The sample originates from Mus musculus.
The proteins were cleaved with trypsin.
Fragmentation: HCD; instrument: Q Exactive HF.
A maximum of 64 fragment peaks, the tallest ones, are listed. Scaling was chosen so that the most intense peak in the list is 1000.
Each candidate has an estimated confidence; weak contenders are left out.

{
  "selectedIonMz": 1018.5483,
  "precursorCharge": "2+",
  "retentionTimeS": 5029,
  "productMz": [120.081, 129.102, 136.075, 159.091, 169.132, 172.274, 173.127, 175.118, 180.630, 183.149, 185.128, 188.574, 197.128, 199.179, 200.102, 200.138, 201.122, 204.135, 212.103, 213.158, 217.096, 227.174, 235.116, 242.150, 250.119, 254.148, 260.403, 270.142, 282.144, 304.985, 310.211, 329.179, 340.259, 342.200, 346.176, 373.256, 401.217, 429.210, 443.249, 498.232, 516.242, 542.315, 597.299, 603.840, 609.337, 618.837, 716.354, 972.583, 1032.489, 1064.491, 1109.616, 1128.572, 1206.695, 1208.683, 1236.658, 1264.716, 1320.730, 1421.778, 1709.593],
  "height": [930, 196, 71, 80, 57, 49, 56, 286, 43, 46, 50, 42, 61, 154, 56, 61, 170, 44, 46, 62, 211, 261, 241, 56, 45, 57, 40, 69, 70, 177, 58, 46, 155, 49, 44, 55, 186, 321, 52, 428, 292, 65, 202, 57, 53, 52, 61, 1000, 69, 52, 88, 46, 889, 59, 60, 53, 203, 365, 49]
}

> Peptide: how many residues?
Number of residues: 18.

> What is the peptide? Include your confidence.
(-17.03)-QGIFSVTNPHPEIFLVVR
Match probability: 99%
Next best: n/a

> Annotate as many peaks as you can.
imm. F = 120.081, internal-VT-28 = 173.127, y1 = 175.118, internal-VT = 201.122, internal-NP = 212.103, internal-LV = 213.158, internal-PH = 235.116, a3 = 254.148, b3 = 282.144, y3 = 373.256, a4 = 401.217, b4 = 429.210, b5-18 = 498.232, b5 = 516.242, b6-18 = 597.299, y10^2 = 603.840, b7 = 716.354, y8 = 972.583, b10 = 1064.491, y10 = 1206.695, y11 = 1320.730, y12 = 1421.778

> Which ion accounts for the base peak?
The ion at m/z 972.583 is y8, corresponding to the last 8 residues (PEIFLVVR), charge 1+.

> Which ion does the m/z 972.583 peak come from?
At m/z 972.583: y8, corresponding to the last 8 residues (PEIFLVVR), charge 1+.